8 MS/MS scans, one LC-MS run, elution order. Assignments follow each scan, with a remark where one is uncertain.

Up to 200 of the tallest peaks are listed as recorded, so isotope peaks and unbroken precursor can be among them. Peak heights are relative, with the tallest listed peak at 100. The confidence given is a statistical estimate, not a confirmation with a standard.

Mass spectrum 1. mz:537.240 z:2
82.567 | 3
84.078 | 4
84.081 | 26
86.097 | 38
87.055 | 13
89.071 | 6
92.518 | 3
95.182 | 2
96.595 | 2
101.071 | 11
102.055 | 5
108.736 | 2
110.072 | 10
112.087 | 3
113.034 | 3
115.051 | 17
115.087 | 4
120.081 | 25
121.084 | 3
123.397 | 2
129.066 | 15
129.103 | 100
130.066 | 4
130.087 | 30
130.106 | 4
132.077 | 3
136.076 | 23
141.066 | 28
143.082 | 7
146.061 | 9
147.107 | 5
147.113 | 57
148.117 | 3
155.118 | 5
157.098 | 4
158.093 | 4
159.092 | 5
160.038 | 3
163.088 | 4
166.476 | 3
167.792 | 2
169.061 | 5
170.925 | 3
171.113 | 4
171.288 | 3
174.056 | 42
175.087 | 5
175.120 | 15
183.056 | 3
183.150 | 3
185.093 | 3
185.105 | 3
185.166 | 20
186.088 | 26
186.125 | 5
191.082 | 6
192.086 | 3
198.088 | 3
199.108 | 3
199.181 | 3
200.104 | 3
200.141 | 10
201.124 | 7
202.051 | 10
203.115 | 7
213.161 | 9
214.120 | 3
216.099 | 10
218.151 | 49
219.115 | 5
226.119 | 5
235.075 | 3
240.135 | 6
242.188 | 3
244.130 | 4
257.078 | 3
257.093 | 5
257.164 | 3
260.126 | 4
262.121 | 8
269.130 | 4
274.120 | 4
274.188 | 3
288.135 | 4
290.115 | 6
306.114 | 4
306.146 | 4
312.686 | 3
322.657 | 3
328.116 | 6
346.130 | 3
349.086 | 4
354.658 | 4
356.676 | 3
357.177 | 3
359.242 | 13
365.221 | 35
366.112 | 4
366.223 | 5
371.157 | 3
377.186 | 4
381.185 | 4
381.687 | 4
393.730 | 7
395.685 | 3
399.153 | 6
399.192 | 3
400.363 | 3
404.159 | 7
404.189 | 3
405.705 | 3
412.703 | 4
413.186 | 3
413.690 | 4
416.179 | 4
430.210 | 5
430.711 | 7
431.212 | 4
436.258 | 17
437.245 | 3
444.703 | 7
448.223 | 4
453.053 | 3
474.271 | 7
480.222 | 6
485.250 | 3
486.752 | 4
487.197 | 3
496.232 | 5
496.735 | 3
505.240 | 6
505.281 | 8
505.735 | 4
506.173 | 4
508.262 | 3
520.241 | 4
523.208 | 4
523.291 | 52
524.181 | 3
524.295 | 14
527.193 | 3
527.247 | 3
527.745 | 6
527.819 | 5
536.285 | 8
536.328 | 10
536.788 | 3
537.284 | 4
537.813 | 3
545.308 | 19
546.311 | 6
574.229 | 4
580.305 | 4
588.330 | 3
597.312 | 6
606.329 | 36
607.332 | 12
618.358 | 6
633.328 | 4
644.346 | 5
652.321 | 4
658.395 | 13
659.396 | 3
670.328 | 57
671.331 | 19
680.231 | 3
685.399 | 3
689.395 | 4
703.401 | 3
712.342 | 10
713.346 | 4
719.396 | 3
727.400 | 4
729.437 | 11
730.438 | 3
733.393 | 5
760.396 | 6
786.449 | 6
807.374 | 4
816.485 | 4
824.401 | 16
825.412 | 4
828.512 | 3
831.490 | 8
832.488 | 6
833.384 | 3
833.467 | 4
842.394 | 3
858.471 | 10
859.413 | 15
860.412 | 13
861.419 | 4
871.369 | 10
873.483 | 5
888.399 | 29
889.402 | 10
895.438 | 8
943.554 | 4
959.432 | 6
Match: GGAW(diox)M(ox)SAFAK
Est. probability: 90%
Explained intensity: 47%
Assigned peaks: y1-H2O at 129.103, y6 at 670.328, y1 at 147.113, y5 at 523.291, y2 at 218.151, y6-CH4SO at 606.329, y3 at 365.221, y1-NH3 at 130.087, y7 at 888.399, imm. K-NH3 at 84.081, b3 at 186.088, imm. F at 120.081, y6 iso1 at 671.331, y4 at 436.258, b2 at 115.051, y7-CH4SO at 824.401, y5 iso1 at 524.295, a2 at 87.055, y6-CH4SO iso1 at 607.332, y2-H2O at 200.141, y7 iso1 at 889.402, y7-NH3 at 871.369, y8-CH4SO at 895.438, y5-H2O at 505.281, y7++ at 444.703, y2-NH3 at 201.124, b4 at 404.159, y8++ at 480.222, y8 at 959.432, prec-CH4SO++ at 505.240, imm. W at 159.092, y3 iso1 at 366.223, internal M(ox)SA at 306.114, y8-CH4SO++ at 448.223, y1-H2O iso1 at 130.106, y7-CH4SO iso1 at 825.412, y6-H2O at 652.321, internal SAFA at 377.186, internal SAF at 306.146, b6-CH4SO at 574.229, a3 at 158.093, internal SAF-H2O at 288.135, y7-CH4SO++ at 412.703, b5-CH4SO at 487.197, y1 iso1 at 148.117, internal AW(diox)M(ox)S at 524.181, imm. F iso1 at 121.084

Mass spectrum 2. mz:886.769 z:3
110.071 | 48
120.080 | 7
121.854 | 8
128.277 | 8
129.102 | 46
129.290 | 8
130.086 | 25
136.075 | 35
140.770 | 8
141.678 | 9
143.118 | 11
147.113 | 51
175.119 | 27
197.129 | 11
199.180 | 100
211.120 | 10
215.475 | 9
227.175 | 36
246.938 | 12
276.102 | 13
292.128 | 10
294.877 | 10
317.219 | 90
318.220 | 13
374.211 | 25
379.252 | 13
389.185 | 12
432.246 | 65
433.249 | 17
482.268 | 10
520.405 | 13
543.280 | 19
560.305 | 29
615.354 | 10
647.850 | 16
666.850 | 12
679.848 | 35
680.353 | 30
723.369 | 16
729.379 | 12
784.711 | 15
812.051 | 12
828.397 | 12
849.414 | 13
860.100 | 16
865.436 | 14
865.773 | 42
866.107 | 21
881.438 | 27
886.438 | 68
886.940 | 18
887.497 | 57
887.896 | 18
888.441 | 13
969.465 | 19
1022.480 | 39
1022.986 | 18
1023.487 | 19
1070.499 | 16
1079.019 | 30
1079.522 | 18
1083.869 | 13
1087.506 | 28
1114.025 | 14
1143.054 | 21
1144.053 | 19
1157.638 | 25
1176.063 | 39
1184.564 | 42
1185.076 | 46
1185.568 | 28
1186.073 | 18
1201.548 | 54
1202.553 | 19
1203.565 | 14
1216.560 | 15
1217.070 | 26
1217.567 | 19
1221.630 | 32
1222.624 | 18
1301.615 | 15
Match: IIM(ox)QLGTRYEHVNSNYYQN(deam)GIK
Est. probability: 99%
Explained intensity: 67%
Assigned peaks: a2 at 199.180, y3 at 317.219, y4 at 432.246, y10 at 1201.548, y1 at 147.113, imm. H at 110.071, y1-H2O at 129.102, y20-CH4SO++ iso1 at 1185.076, y20-CH4SO++ at 1184.564, y17++ at 1022.480, b2 at 227.175, b11++ at 679.848, imm. Y at 136.075, b10 at 1221.630, b11++ iso1 at 680.353, y18++ at 1079.019, y5 at 560.305, y20-CH4SO++ iso2 at 1185.568, y9 at 1087.506, y20++ iso1 at 1217.070, y1-NH3 at 130.086, b10-CH4SO at 1157.638, b3 at 374.211, y19++ at 1143.054, y17++ iso2 at 1023.487, y10 iso1 at 1202.553, y5-NH3 at 543.280, y20++ iso2 at 1217.567, y17++ iso1 at 1022.986, y20-CH4SO++ iso3 at 1186.073, y18++ iso1 at 1079.522, b10 iso1 at 1222.624, y4 iso1 at 433.249, y6 at 723.369, y20++ at 1216.560, y10 iso2 at 1203.565, prec-CH4SO+++ at 865.436, b18++ at 1114.025, internal M(ox)Q at 276.102, y3 iso1 at 318.220, internal IM(ox)Q at 389.185, b12++ at 729.379, b5 at 615.354, internal YQ at 292.128

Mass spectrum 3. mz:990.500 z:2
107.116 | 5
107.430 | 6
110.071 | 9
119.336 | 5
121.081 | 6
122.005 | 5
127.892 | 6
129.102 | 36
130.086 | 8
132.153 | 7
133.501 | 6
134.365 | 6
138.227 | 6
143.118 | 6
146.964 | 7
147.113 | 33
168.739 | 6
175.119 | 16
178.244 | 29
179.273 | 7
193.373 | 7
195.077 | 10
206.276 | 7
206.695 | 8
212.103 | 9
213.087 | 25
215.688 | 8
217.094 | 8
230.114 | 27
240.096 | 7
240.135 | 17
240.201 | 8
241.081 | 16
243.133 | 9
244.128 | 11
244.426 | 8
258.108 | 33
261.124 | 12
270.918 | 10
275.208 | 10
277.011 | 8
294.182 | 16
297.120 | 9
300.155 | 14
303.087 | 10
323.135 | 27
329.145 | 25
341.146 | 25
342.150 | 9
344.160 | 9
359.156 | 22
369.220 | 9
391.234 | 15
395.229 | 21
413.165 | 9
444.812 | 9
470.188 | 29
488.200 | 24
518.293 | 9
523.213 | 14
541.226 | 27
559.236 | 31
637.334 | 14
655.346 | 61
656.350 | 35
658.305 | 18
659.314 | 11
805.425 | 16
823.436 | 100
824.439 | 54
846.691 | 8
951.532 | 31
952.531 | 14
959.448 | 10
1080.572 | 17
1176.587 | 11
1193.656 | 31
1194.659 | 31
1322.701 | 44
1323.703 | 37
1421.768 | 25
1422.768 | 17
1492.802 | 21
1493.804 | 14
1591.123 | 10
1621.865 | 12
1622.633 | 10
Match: ETQEAVELEKPAPYTFK
Est. probability: 99%
Explained intensity: 70%
Assigned peaks: y7 at 823.436, y5 at 655.346, y7 iso1 at 824.439, y11 at 1322.701, y11 iso1 at 1323.703, y1-H2O at 129.102, y5 iso1 at 656.350, y1 at 147.113, internal QE at 258.108, y10 iso1 at 1194.659, b5 at 559.236, y10 at 1193.656, y8 at 951.532, b4-H2O at 470.188, b5-H2O at 541.226, internal TQ at 230.114, b2-H2O at 213.087, y12 at 1421.768, internal QEA at 329.145, b3-H2O at 341.146, b4 at 488.200, b3 at 359.156, y13 at 1492.802, y3 at 395.229, b6 at 658.305, y9 at 1080.572, y12 iso1 at 1422.768, y7-H2O at 805.425, y2 at 294.182, y13 iso1 at 1493.804, internal EAV at 300.155, y8 iso1 at 952.531, y5-H2O at 637.334, internal PY at 261.124, b6 iso1 at 659.314, b3-H2O iso1 at 342.150, internal TQ-H2O at 212.103, internal EL at 243.133, y1-NH3 at 130.086, internal QE-H2O at 240.096

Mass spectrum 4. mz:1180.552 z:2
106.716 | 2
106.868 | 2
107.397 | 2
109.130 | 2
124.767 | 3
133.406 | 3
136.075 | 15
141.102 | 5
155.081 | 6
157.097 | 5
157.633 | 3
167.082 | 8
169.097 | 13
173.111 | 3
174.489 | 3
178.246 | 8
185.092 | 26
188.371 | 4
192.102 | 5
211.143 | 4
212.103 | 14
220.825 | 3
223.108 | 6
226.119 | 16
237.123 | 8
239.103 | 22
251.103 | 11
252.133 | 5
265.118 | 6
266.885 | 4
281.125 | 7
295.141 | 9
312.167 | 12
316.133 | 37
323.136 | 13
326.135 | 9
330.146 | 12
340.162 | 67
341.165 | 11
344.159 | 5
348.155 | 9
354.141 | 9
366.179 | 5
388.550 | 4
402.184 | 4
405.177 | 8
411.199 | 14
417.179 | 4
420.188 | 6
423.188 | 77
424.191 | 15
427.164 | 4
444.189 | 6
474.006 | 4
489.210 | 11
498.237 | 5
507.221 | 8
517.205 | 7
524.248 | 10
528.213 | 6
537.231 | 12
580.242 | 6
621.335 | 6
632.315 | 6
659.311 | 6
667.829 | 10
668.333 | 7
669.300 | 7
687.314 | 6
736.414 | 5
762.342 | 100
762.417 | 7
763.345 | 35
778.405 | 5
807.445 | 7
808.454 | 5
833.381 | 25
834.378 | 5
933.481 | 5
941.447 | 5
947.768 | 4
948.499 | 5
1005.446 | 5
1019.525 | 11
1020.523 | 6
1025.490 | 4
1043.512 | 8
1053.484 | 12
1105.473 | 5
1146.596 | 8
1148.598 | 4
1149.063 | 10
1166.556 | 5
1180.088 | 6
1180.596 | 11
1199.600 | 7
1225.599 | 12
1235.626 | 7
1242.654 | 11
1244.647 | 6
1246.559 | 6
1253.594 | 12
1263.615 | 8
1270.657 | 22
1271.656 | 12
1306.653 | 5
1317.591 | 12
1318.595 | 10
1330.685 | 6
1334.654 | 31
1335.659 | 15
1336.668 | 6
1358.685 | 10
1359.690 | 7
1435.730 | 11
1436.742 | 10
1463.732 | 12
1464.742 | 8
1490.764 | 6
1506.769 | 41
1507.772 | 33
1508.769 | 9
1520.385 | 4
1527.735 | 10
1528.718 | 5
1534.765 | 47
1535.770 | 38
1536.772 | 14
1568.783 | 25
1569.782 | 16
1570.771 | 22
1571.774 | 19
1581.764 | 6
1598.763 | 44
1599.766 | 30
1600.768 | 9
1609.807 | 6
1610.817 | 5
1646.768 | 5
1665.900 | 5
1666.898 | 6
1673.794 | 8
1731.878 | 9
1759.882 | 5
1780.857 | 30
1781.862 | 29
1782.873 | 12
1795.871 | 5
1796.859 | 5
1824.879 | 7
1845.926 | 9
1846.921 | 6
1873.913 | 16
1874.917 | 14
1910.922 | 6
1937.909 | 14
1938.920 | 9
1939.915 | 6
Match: YTPAM(ox)PDGRPSGAPLAPGANPSYG
Est. probability: 98%
Explained intensity: 55%
Assigned peaks: y8 at 762.342, y4 at 423.188, internal PGAN at 340.162, b16-CH4SO at 1534.765, b16 at 1598.763, b16-CH4SO iso1 at 1535.770, internal PAM(ox) at 316.133, y8 iso1 at 763.345, y19 at 1780.857, b16 iso1 at 1599.766, y19 iso1 at 1781.862, y17 at 1568.783, y9 at 833.381, a16 at 1570.771, y2 at 239.103, a16 iso1 at 1571.774, y17 iso1 at 1569.782, b20-CH4SO at 1873.913, internal GAP at 226.119, y4 iso1 at 424.191, imm. Y at 136.075, b20 at 1937.909, b16-CH4SO iso2 at 1536.772, b20-CH4SO iso1 at 1874.917, y5 at 537.231, b13-CH4SO at 1253.594, internal PSY-H2O at 330.146, b15-CH4SO at 1463.732, b13 at 1317.591, y19 iso2 at 1782.873, internal PGAN iso1 at 341.165, b15 at 1527.735, b13 iso1 at 1318.595, internal PGANPS at 524.248, y3 at 326.135, internal PSY at 348.155, b20 iso1 at 1938.920, b16 iso2 at 1600.768, a2 at 237.123, y11 at 1043.512, y4-H2O at 405.177, b15-CH4SO iso1 at 1464.742, internal PAM(ox)PD at 528.213, b2 at 265.118, b20 iso2 at 1939.915, b12 at 1246.559, b5 at 580.242, b19-CH4SO at 1759.882, b3-H2O at 344.159, b9 at 1005.446, b9-CH4SO at 941.447, y9 iso1 at 834.378, internal TPAM(ox) at 417.179

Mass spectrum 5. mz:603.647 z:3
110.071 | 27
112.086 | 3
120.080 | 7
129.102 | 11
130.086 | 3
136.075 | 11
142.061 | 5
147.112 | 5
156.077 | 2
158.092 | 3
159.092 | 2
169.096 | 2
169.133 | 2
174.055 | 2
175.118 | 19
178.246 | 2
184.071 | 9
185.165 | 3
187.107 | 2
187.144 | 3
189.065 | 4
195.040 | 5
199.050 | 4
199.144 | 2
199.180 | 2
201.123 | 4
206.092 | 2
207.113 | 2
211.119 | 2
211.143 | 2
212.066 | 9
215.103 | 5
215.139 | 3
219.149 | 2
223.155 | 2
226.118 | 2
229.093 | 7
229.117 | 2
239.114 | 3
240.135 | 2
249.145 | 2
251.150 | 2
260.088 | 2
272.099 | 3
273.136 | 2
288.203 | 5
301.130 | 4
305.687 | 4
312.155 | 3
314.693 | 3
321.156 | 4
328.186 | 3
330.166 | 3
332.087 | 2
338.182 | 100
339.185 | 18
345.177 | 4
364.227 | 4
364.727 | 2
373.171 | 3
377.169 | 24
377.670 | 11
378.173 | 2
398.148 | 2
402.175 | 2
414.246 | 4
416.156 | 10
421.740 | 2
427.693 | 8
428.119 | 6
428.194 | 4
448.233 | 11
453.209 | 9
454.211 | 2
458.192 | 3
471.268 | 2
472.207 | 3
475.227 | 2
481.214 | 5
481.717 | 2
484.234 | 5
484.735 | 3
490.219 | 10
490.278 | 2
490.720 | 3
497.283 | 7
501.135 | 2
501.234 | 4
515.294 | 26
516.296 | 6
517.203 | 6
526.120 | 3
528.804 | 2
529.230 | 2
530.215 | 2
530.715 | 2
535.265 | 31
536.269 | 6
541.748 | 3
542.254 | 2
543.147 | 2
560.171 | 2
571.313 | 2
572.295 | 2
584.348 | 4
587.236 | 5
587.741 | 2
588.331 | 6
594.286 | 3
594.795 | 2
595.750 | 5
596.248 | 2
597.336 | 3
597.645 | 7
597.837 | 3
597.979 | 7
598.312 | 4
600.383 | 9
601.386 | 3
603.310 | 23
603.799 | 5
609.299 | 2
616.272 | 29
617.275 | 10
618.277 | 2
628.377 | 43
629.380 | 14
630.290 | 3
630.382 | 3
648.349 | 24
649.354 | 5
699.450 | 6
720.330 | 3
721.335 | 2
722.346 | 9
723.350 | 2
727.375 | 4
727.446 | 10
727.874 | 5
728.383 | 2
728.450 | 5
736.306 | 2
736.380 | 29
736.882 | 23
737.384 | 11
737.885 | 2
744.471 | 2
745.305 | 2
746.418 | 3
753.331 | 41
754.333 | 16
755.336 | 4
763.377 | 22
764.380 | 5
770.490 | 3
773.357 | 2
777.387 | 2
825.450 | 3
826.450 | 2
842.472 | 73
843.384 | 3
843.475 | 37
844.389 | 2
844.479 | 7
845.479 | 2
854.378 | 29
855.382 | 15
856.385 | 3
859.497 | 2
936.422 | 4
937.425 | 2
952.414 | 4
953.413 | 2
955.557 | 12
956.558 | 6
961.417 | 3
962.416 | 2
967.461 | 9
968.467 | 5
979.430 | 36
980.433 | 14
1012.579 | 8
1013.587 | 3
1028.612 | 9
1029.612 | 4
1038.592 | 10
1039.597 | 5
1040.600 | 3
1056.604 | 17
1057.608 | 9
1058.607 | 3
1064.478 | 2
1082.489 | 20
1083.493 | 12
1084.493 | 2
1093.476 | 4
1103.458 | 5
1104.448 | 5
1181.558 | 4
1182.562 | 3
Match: RVSATLVDLTHYDYR
Est. probability: 99%
Explained intensity: 68%
Assigned peaks: y2 at 338.182, b8 at 842.472, b6 at 628.377, y5 at 753.331, b8 iso1 at 843.475, b13++ at 736.380, y4 at 616.272, y6 at 854.378, imm. H at 110.071, b5 at 515.294, y5++ at 377.169, b13++ iso1 at 736.882, y8 at 1082.489, y1 at 175.118, y2 iso1 at 339.185, b10 at 1056.604, y5 iso1 at 754.333, y6 iso1 at 855.382, b6 iso1 at 629.380, b9 at 955.557, y8 iso1 at 1083.493, y5++ iso1 at 377.670, b13++ iso2 at 737.384, imm. Y at 136.075, y4 iso1 at 617.275, b7 at 727.446, internal HYD at 416.156, b10-H2O at 1038.592, a6 at 600.383, b10 iso1 at 1057.608, a10 at 1028.612, y3 at 453.209, y7 at 967.461, y6++ at 427.693, b5-H2O at 497.283, prec-H2O+++ iso1 at 597.979, prec-H2O+++ at 597.645, b8 iso2 at 844.479, b2-NH3++ at 120.080, internal THYD at 517.203, a7 at 699.450, b5 iso1 at 516.296, b11-H2O++ at 588.331, b9 iso1 at 956.558, b10-H2O iso1 at 1039.597, b13-NH3++ at 727.874, y7 iso1 at 968.467, internal VD at 215.103, b7 iso1 at 728.450, y7++ at 484.234, b7++ at 364.227, prec-H2O+++ iso2 at 598.312, y2-NH3 at 321.156, b6-H2O++ at 305.687, y9 at 1181.558, a10 iso1 at 1029.612, internal HY at 301.130, b4 at 414.246, internal DL-CO at 201.123, y5 iso2 at 755.336, b13-H2O++ at 727.375, y6++ iso1 at 428.194, b10 iso2 at 1058.607, b6 iso2 at 630.382, y8++ at 541.748, b6++ at 314.693, internal TH at 239.114, y9 iso1 at 1182.562, a6 iso1 at 601.386, internal LVD at 328.186, b11++ iso1 at 597.837, b8-NH3 at 825.450, internal DLT at 330.166, y1-NH3 at 158.092, y6 iso2 at 856.385, b11++ at 597.336, y7++ iso1 at 484.735, internal DLT-H2O at 312.155, internal TL at 215.139, imm. R-NH3 at 112.086, internal TL-CO at 187.144, b10-H2O iso2 at 1040.600, b13++ iso3 at 737.885, b10++ at 528.804, internal DL at 229.117, y8-H2O at 1064.478, y5++ iso2 at 378.173, b5-H2O++ at 249.145, y4 iso2 at 618.277, b8++ at 421.740, y8 iso2 at 1084.493, y5-NH3 at 736.306, y8++ iso1 at 542.254, y13++ at 777.387, internal THY at 402.175, b8 iso3 at 845.479, y3 iso1 at 454.211, internal VS at 187.107, internal VS-H2O at 169.096, b8-NH3 iso1 at 826.450, internal HY-CO at 273.136, y7-H2O++ at 475.227, internal TH-CO at 211.119, b7++ iso1 at 364.727

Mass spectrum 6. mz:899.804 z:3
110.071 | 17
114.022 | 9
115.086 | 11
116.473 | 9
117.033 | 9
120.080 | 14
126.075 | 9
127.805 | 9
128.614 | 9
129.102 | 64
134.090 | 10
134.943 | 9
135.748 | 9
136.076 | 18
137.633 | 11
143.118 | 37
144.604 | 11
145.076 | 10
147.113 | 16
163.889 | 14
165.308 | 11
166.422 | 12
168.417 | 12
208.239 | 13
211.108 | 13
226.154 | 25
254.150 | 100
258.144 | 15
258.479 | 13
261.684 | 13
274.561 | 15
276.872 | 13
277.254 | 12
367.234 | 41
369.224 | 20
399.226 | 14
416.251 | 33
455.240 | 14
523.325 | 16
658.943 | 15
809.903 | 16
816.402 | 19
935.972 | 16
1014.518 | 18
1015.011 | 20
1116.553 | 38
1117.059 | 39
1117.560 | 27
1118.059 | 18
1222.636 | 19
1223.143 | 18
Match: (+26)-VQLVGFGTYSVTERPAHEGINPATK
Est. probability: 40%
Assigned peaks: b2 at 254.150, y1-H2O at 129.102, b3 at 367.234, y21++ iso1 at 1117.059, y21++ at 1116.553, y4 at 416.251, y21++ iso2 at 1117.560, a2 at 226.154, y19++ iso1 at 1015.011, y23++ at 1222.636, y21++ iso3 at 1118.059, imm. Y at 136.076, y19++ at 1014.518, y23++ iso1 at 1223.143, imm. H at 110.071, b5 at 523.325, y1 at 147.113, y4-NH3 at 399.226, imm. F at 120.080

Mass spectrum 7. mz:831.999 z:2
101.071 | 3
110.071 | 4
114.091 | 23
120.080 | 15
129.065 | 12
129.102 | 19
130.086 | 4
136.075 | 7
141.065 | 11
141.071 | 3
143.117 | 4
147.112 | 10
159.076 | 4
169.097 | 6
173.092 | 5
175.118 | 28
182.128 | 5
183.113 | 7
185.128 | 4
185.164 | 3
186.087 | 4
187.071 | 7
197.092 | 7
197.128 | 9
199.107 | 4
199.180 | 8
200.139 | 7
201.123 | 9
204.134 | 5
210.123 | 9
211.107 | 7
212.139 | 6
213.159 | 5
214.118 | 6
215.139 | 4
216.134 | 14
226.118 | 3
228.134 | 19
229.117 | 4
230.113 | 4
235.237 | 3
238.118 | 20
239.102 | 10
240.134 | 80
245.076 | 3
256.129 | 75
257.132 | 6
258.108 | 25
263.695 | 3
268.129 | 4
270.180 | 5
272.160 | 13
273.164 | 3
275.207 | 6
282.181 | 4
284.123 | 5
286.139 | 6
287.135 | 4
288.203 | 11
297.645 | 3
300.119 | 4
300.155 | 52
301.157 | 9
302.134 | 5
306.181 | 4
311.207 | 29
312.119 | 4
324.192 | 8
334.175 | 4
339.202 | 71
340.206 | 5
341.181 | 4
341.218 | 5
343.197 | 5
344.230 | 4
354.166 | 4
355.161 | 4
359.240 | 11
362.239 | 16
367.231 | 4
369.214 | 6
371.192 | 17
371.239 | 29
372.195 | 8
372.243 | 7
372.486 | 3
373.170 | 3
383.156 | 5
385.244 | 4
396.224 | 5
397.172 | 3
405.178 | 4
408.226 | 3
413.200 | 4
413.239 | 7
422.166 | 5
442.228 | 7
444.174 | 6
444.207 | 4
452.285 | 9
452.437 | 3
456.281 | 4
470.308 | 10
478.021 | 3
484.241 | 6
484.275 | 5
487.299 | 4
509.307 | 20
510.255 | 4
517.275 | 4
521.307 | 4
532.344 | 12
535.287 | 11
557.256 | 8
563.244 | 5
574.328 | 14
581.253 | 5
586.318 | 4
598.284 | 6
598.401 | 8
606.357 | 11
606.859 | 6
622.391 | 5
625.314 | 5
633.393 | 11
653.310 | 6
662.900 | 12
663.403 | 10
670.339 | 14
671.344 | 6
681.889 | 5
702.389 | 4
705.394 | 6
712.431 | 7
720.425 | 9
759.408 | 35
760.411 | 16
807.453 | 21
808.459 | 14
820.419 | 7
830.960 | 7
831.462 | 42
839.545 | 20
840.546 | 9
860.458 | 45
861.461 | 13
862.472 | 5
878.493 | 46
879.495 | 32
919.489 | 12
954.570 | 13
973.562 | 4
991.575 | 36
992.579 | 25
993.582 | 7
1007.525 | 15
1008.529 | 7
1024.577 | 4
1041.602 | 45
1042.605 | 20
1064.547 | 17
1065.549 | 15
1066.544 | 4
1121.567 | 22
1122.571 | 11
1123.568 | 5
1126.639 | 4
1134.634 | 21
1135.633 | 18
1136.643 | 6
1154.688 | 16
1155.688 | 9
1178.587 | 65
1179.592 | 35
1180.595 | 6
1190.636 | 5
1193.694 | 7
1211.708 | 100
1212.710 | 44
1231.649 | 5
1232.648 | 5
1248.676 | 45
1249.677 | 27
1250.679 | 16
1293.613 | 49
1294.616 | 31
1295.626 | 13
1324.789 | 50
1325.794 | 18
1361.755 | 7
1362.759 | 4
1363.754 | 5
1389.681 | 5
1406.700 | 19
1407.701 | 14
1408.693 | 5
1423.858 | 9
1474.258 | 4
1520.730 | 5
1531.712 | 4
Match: (+26)-GGVVIGISDQLKVPVR
Est. probability: 85%
Explained intensity: 30%
Assigned peaks: y11 at 1211.708, b3 at 240.134, b4 at 339.202, y12 at 1324.789, y9 at 1041.602, y11 iso1 at 1212.710, a4 at 311.207, y3 at 371.239, y1 at 175.118, y9 iso1 at 1042.605, b6 at 509.307, y7 at 839.545, y12 iso1 at 1325.794, y10 at 1154.688, y8 at 954.570, y12++ at 662.900, b2 at 141.065, y11++ at 606.357, y4 at 470.308, y12++ iso1 at 663.403, y13 at 1423.858, y10 iso1 at 1155.688, b5 at 452.285, y7 iso1 at 840.546, y5 at 598.401, y13++ at 712.431, y3 iso1 at 372.243, b12 at 1193.694, y11++ iso1 at 606.859, a3 at 212.139, internal VIG at 270.180, b4 iso1 at 340.206, b7 at 622.391, internal ISDQ at 444.207, y9-NH3 at 1024.577, y9++ at 521.307, internal GISD at 373.170, imm. Q at 101.071

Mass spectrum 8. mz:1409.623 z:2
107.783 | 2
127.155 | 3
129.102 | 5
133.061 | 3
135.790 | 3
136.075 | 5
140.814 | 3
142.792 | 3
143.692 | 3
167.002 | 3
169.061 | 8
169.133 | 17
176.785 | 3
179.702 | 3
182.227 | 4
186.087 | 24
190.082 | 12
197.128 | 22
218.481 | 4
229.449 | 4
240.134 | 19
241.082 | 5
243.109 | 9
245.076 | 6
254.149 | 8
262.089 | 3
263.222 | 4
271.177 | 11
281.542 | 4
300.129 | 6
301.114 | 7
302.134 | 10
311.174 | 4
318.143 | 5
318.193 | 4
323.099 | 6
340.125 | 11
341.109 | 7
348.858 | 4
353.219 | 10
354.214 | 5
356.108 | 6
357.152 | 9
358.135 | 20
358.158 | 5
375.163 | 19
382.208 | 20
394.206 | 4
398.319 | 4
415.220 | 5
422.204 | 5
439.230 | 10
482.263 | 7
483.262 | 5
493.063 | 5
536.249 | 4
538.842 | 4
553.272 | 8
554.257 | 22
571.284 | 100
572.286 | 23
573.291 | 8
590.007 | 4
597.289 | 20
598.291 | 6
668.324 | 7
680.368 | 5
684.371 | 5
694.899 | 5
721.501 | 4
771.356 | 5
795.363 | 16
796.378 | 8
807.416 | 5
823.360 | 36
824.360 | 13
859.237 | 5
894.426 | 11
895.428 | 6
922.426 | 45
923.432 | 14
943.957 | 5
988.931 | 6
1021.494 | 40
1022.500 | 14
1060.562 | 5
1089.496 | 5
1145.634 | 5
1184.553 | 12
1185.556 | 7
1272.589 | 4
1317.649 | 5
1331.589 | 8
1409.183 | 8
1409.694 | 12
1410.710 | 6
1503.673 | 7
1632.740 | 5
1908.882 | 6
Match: VDLDNEHVVYM(ox)TAEEEEDLPVGQGN
Est. probability: 99%
Explained intensity: 64%
Assigned peaks: y6 at 571.284, b8 at 922.426, b9 at 1021.494, b7 at 823.360, internal GQ at 186.087, y6 iso1 at 572.286, internal PV at 197.128, y6-NH3 at 554.257, internal PVGQ at 382.208, y4-NH3 at 358.135, y4 at 375.163, internal PV-CO at 169.133, a7 at 795.363, b9 iso1 at 1022.500, b8 iso1 at 923.432, b7 iso1 at 824.360, y2 at 190.082, b10 at 1184.553, a8 at 894.426, internal TAE at 302.134, internal PVGQG at 439.230, y4-H2O at 357.152, internal GQG at 243.109, b11 at 1331.589, internal PVG at 254.149, y6 iso2 at 573.291, b13 at 1503.673, b10 iso1 at 1185.556, y3-NH3 at 301.114, y3-H2O at 300.129, internal ED at 245.076, a8 iso1 at 895.428, y7 at 684.371, b14 at 1632.740, imm. Y at 136.075, y3 at 318.143, internal EDL at 358.158, y1 at 133.061

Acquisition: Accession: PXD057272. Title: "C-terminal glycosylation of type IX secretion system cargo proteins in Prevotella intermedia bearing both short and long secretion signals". organism=Prevotella intermedia ATCC 25611 = DSM 20706. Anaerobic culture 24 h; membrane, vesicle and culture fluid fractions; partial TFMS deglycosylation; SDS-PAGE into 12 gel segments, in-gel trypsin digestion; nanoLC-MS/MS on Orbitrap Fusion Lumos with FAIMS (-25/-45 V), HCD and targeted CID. Experimental condition: strain: ATCC 25611; medium: brain-heart infusion and tryptic soy broth with hemin, vitamin K and cysteine; time: 24 h growth. Enzymatic digestion was performed using trypsin. Run on Orbitrap Fusion Lumos.